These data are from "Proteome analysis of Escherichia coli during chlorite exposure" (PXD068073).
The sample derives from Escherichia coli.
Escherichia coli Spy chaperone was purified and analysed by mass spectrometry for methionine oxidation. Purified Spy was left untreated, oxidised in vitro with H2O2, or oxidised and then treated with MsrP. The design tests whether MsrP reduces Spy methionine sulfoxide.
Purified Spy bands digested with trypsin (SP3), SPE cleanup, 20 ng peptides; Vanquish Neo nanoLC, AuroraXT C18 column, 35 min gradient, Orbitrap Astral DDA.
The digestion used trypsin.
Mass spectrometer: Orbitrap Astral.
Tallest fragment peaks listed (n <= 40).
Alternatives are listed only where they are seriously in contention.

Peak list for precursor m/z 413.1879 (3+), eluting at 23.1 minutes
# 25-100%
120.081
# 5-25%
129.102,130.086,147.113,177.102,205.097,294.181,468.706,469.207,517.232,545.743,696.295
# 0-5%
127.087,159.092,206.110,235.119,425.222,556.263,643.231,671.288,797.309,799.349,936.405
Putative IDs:
#1 FGPHQDMMFK - 99%
Chemical formula: C56H80N14O14S2 | Monoisotopic mass: 1236.5420 Da | Error: -0.1 ppm | Share of listed intensity explained: 90% | Bonds covered: 9 of 9 | Protein: Periplasmic chaperone Spy (spy, Q8XDZ4) | Protein positions: 44-53 | Species: Escherichia coli | Precursor neutral mass: 1236.542 Da
Annotated peaks:
120.081: imm F
545.743: y9++
147.113: y1
469.207: y7++ iso1
468.706: y7++
294.181: y2
177.102: a2
517.232: y8++
129.102: y1-H2O
130.086: y1-NH3
205.097: b2
235.119: internal PH
671.288: y5
799.349: y6
425.222: y3
556.263: y4
936.405: y7